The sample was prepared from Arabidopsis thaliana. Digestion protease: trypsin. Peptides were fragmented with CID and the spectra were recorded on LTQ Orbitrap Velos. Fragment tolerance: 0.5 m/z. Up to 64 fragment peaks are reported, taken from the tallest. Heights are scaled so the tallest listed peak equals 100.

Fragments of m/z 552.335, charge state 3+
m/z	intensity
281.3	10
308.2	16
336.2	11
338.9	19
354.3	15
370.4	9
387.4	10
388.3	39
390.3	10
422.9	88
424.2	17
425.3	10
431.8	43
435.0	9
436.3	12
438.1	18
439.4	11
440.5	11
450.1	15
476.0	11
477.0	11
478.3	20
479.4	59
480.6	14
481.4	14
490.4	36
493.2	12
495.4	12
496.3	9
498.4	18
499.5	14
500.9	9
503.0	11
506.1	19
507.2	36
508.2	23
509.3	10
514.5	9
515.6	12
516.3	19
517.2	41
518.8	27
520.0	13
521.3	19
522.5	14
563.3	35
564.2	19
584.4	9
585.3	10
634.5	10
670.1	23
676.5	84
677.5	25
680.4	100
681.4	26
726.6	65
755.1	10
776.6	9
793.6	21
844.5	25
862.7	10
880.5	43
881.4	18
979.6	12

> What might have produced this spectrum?
* RLPPVIVSLYEALGK | 99%

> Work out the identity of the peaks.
{"517.2": "y5", "680.4": "y6", "880.5": "y8", "979.6": "y9", "490.4": "y9++", "563.3": "b5", "676.5": "b6", "338.9": "b6++", "431.8": "b8++", "634.5": "b11++", "670.1": "b12++", "726.6": "b13++", "755.1": "b14++", "844.5": "b8-H2O", "422.9": "b8-H2O++", "479.4": "b9-H2O++", "436.3": "a4", "388.3": "y4 or b7++", "677.5": "b6 isotope", "681.4": "y6 isotope", "881.4": "y8 isotope"}

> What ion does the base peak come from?
m/z 680.4 = y6; the last 6 residues (YEALGK), charge 1+.